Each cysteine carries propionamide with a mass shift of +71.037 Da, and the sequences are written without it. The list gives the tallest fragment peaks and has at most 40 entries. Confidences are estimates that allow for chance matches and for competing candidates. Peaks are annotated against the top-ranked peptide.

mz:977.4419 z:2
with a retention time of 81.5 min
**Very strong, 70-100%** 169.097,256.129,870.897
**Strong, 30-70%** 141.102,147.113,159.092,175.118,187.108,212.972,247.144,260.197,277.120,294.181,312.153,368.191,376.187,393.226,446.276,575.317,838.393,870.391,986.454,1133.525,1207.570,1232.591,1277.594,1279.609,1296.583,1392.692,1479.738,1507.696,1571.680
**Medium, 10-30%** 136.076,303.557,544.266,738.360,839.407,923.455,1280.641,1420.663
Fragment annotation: y1 at 147.113 | y2 at 260.197 | y3 at 446.276 | y4 at 575.317 | y7 at 986.454 | y8 at 1133.525 | y9 at 1296.583 | y12 at 1571.680 | y14^2+ at 870.391 | b3 at 312.153 | y9-64 at 1232.591 | y14-64^2+ at 838.393 | a2 at 187.108 | PAS internal at 256.129 | imm. Y at 136.076 | imm. W at 159.092 | y14^2+ iso1 at 870.897
First choice: DVPASGMYFM[Oxidation]TYEWLK
How sure: 99%
Mods: oxidation on M10
Elemental formula: C91H128N18O26S2
Calculated mass: 1952.8689 Da
Intensity explained: 46%
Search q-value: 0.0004
From protein: Mitochondrial carnitine/acylcarnitine carrier protein (SLC25A20, Q3SZA4)
Residues: 179-194
Order taken from the database: D1-V2, S5-M7, M10-Y12

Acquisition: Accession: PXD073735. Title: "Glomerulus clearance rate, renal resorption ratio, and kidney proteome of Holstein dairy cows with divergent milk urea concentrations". The biological source of the sample is Bos taurus. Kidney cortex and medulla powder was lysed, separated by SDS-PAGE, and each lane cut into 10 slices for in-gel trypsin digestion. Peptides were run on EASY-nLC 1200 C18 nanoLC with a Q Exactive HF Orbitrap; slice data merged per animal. The peptides result from digestion with trypsin. Note that the instrument was Q Exactive HF.